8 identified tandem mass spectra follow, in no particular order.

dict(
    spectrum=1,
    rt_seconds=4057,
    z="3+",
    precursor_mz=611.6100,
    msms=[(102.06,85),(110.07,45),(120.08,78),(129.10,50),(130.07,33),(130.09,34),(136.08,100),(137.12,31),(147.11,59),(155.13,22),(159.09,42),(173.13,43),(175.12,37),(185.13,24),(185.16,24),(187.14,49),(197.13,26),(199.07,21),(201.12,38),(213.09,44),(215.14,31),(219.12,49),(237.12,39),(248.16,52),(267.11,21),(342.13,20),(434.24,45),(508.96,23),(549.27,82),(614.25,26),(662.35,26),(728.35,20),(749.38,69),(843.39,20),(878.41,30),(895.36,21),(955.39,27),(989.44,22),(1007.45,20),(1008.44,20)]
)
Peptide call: M[Oxidation]VEHTPDEESIDWTK
How sure: 90%
Modifications: oxidation on M1
Backbone bonds with an ion: 10 of 14
Residues whose order the peaks leave open: V2-T5, P6-D7
Fragment ions: imm. E (102.06); y4 (549.27); y6 (749.38); y1 (147.11); y2 (248.16); y1-H2O (129.10); a2 (219.12); imm. H (110.07); y3 (434.24); int PD (213.09); int SI-CO (173.13); imm. W (159.09); int SI (201.12); y1-NH3 (130.09); y7 (878.41); b8 (955.39); y5 (662.35); b5 (614.25); y8-H2O (989.44); int EH (267.11); y8 (1007.45); y14++ (843.39); int PDE (342.13)

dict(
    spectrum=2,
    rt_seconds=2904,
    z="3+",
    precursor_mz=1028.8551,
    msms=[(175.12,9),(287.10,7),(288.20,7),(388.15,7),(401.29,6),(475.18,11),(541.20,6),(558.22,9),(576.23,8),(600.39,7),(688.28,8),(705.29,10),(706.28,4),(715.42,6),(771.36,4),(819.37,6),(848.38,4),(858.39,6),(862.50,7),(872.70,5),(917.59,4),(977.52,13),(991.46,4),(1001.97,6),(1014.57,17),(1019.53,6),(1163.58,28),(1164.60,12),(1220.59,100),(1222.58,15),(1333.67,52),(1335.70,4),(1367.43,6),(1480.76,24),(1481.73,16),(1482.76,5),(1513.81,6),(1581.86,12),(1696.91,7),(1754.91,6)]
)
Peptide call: IQKGVFEVKSTNGDTFLGGEDFDQALLR
How sure: 90%
Modifications: none
Backbone bonds with an ion: 11 of 27
Residues whose order the peaks leave open: I1-T15, G19-E20, Q24-A25
Fragment ions: y11 (1220.59); y12 (1333.67); y10 (1163.58); y13 (1480.76); y8 (977.52); y1 (175.12); y7 (862.50); int NGD (287.10); int TNGD (388.15); y2 (288.20); y5 (600.39); y6 (715.42); y3 (401.29)

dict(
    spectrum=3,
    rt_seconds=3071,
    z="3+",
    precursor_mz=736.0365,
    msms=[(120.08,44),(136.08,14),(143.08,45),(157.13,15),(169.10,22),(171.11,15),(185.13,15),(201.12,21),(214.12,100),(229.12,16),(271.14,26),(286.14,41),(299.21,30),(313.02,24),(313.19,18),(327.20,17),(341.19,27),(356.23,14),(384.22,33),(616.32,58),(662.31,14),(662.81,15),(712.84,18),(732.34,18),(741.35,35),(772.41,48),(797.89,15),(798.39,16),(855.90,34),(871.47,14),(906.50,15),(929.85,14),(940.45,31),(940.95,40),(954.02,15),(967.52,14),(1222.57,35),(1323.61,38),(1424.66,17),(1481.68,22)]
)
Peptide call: GAVVGIDLGTTNSC[Carbamidomethyl]VAVMEGKQ
How sure: 90%
Modifications: carbamidomethylation on C14
Backbone bonds with an ion: 7 of 21
Residues whose order the peaks leave open: G1-V4, I6-D7, N12-Q22
Fragment ions: int GID (286.14); y18++ isotope (940.95); y12 (1323.61); y14++ (741.35); y11 (1222.57); b5 (384.22); y18++ (940.45); y14 (1481.68); y14-H2O++ (732.34); y13++ (712.84); b4 (327.20); y13 (1424.66); y15++ isotope (798.39); y15++ (797.89); y12++ isotope (662.81); a5 (356.23); y12++ (662.31)

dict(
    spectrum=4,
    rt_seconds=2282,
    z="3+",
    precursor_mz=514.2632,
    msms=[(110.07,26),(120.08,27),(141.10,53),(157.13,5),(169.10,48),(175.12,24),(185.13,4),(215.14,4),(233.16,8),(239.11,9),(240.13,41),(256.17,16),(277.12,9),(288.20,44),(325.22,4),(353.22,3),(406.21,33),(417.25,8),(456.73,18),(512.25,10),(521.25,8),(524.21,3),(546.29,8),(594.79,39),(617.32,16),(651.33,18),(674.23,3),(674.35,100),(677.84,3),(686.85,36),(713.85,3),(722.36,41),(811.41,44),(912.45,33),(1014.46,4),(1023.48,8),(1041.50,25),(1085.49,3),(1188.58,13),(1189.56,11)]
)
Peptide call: PAALFETHGAEEIR
How sure: 99%
Modifications: none
Backbone bonds with an ion: 13 of 13
Residues whose order the peaks leave open: none
Fragment ions: y6 (674.35); a2 (141.10); b2 (169.10); y2 (288.20); y7 (811.41); y13++ (722.36); b3 (240.13); y10++ (594.79); y12++ (686.85); y8 (912.45); y7++ (406.21); imm. F (120.08); imm. H (110.07); y9 (1041.50); y1 (175.12); y8++ (456.73); y11++ (651.33); int AAL (256.17); y5 (617.32); y9-H2O++ (512.25); int FE (277.12); int TH (239.11); y9++ (521.25); y9-H2O (1023.48); y4 (546.29); y3 (417.25); int AL-CO (157.13); a4 (325.22); int AL (185.13); y12-H2O++ (677.84); b4 (353.22); y13-NH3++ (713.85)

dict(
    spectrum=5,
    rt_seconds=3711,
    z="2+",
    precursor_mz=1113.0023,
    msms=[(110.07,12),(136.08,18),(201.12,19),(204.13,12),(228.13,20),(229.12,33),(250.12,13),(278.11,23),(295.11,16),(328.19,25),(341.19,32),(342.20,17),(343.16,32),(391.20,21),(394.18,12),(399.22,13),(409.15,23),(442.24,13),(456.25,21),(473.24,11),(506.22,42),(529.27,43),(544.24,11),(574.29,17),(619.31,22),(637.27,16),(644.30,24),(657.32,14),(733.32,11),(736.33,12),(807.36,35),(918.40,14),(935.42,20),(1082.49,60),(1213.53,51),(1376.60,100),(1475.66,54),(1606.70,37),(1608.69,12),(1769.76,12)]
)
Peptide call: IDLNYMVYMFQYDSTHGK
How sure: 99%
Modifications: none
Backbone bonds with an ion: 15 of 17
Residues whose order the peaks leave open: I1-D2, G17-K18
Fragment ions: y11 (1376.60); y9 (1082.49); y12 (1475.66); y10 (1213.53); y5 (529.27); int DLNY (506.22); y13 (1606.70); y7 (807.36); b2 (229.12); int DLN (343.16); y3 (341.19); y6 (644.30); int NYM (409.15); int NY (278.11); b5 (619.31); b4 (456.25); int LNY (391.20); int LN (228.13); y8 (935.42); a2 (201.12); imm. Y (136.08); b3 (342.20); int YM (295.11); y8-NH3 (918.40); y4 (442.24); int NY-CO (250.12); y14 (1769.76); imm. H (110.07); y2 (204.13); b6-NH3 (733.32)

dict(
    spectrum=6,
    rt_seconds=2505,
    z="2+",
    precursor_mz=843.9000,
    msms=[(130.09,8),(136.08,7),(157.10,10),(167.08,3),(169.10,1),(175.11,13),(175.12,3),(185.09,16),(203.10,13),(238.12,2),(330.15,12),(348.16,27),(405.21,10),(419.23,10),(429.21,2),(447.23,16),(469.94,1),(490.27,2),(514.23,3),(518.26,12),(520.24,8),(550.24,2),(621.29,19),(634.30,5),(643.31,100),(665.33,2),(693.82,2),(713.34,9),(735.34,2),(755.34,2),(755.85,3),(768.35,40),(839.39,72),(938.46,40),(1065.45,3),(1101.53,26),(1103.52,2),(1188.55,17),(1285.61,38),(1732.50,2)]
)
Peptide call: [Carbamyl]-RTTPSYVAFTDTER
How sure: 90%
Modifications: carbamylation on the N-terminus
Backbone bonds with an ion: 11 of 13
Residues whose order the peaks leave open: R1-T2, T12-E13
Fragment ions: y11++ (643.31); y7 (839.39); y8 (938.46); y6 (768.35); y11 (1285.61); int PSY (348.16); y9 (1101.53); y5 (621.29); y10 (1188.55); int PSYV (447.23); int PS (185.09); int TT (203.10); int TT-CO (175.11); int PSY-H2O (330.15); int PSYVA (518.26); int PS-CO (157.10); int VAFT (419.23); y3 (405.21); y4 (520.24); imm. Y (136.08); y11-H2O++ (634.30); int PS-H2O (167.08); y1 (175.12); int PSYVAF (665.33); y12++ (693.82); y13-H2O++ (735.34)

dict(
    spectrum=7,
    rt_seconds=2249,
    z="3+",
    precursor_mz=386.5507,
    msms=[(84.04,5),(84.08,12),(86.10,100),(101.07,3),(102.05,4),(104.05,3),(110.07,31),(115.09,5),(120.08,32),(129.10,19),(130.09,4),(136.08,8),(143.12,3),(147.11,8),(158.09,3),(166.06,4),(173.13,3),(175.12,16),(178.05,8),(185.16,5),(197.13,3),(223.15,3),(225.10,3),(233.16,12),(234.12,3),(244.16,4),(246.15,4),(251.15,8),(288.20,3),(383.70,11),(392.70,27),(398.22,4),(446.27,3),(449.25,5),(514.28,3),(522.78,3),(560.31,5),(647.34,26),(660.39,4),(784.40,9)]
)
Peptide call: IFLHSNSIAR
How sure: 99%
Modifications: none
Backbone bonds with an ion: 8 of 9
Residues whose order the peaks leave open: S7-I8
Fragment ions: imm. L/I (86.10); imm. F (120.08); imm. H (110.07); y7++ (392.70); y6 (647.34); y1 (175.12); a2 (233.16); y7-H2O++ (383.70); y7 (784.40); int LH (251.15); y5 (560.31); y8++ (449.25); y2 (246.15); int FLH (398.22); y9++ (522.78); y4 (446.27); y1-NH3 (158.09); int LH-CO (223.15); int HS (225.10)

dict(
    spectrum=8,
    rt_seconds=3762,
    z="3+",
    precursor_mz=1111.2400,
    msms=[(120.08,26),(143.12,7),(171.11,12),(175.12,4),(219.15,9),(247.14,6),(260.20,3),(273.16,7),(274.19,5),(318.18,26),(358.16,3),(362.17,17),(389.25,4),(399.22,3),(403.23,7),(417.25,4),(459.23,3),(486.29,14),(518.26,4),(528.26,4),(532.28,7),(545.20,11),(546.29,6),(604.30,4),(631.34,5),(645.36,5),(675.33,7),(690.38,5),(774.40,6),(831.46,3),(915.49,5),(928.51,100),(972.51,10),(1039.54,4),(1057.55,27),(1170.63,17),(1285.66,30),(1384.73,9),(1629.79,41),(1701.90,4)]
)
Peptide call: NTFFSETGAGKHVPRAVFVDLEPTVIDEVR at M+1
How sure: 90%
Modifications: none
Backbone bonds with an ion: 12 of 29
Residues whose order the peaks leave open: N1-R15, A16-F18, T24-V25
Fragment ions: y8 (928.51); y11 (1285.66); y9 (1057.55); int AVF (318.18); imm. F (120.08); int FVD (362.17); y10 (1170.63); int AV (171.11); int VF-CO (219.15); y12 (1384.73); int AV-CO (143.12); y3 (403.23); int VF (247.14); y5 (631.34); y2 (274.19); int AVFV (417.25); y9-H2O (1039.54); y1 (175.12); y15 (1701.90); y4 (518.26); int DLE (358.16); y7 (831.46)

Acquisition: Sample from Homo sapiens. For these spectra the fragmentation method was HCD.